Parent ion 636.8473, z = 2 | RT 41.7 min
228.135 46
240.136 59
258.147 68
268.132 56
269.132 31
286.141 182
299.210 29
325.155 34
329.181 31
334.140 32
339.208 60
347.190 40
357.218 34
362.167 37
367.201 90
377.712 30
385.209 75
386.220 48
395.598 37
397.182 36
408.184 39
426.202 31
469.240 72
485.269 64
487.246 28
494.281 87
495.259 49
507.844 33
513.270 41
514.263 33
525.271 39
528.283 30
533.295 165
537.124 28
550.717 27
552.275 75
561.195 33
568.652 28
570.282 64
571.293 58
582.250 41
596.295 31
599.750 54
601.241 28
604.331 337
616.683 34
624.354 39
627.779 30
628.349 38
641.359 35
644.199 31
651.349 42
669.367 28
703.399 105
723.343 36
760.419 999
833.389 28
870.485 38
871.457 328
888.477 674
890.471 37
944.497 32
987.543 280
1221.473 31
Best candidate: EGVVQGVASVAEK
Certainty: 99%
Mods: none
Chemical formula: C54H93N15O20
Share of listed intensity explained: 74%
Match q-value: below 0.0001
Source protein: Beta-synuclein (SNCB, Q16143)
Organism: Homo sapiens
Assigned peaks: {"347.19": "y(3)", "533.30": "y(5)", "604.33": "y(6)", "703.40": "y(7)", "760.42": "y(8)", "888.48": "y(9)", "987.54": "y(10)", "494.28": "y(10)++", "286.14": "b(3)", "385.21": "b(4)", "513.27": "b(5)", "570.28": "b(6)", "669.37": "b(7)", "329.18": "y(3)-H2O", "870.49": "y(9)-H2O", "871.46": "y(9)-NH3", "485.27": "y(10)-H2O++", "268.13": "b(3)-H2O", "367.20": "b(4)-H2O", "495.26": "b(5)-H2O", "552.28": "b(6)-H2O", "651.35": "b(7)-H2O", "258.15": "a(3)", "641.36": "a(7)", "228.14": "internal VQ"}

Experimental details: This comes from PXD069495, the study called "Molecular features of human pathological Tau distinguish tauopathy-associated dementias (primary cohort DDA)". The sample under study is from Homo sapiens. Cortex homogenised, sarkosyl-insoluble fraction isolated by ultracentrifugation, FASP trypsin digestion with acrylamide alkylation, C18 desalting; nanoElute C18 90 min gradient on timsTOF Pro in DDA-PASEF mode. The sample: material: cerebral cortex; clinical group: Alzheimer disease; extract: sarkosyl-insoluble fraction. Protein cleavage by trypsin. What were the spectra measured on? timsTOF Pro.